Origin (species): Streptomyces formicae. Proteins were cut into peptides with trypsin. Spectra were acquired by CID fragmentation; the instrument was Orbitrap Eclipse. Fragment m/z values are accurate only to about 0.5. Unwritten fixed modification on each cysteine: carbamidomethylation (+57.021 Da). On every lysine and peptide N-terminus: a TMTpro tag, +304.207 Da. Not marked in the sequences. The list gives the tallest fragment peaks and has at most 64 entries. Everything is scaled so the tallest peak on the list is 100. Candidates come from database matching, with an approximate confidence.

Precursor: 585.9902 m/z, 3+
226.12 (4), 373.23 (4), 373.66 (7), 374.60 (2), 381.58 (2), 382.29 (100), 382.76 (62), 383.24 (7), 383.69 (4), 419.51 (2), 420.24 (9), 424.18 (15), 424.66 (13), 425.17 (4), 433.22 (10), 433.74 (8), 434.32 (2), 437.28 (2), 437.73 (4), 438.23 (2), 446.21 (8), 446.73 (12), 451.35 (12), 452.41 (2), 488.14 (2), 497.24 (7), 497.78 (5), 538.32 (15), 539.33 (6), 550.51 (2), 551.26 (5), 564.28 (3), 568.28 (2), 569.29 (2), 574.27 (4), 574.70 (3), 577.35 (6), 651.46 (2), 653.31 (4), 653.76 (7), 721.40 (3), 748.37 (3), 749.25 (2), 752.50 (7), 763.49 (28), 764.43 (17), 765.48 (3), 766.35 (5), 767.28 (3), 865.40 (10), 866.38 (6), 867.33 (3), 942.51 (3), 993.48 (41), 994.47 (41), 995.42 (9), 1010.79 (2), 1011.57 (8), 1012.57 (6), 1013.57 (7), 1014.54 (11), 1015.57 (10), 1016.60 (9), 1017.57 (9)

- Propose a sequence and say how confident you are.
  VCDSVQPQSK, near certain

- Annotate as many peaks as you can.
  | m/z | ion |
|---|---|
| 382.29 | y4²⁺ |
| 993.48 | b6 |
| 763.49 | y4 |
| 764.43 | y4+i |
| 424.18 | b5-H2O²⁺ |
| 538.32 | y2 |
| 451.35 | y1 |
| 446.73 | y5²⁺ |
| 433.22 | b5²⁺ or y1-H2O |
| 865.40 | b5 |
| 497.24 | b6²⁺ |
| 866.38 | b5+i |
| 766.35 | b4 |
| 653.31 | b9²⁺ |
| 226.12 | y1²⁺ |
| 564.28 | b2 |
| 748.37 | b4-H2O |
| 767.28 | b4+i |
| 452.41 | y1+i |
| 749.25 | b4-H2O+i |

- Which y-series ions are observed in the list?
  y1, y2, y4 and y5.

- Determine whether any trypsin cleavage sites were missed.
  None.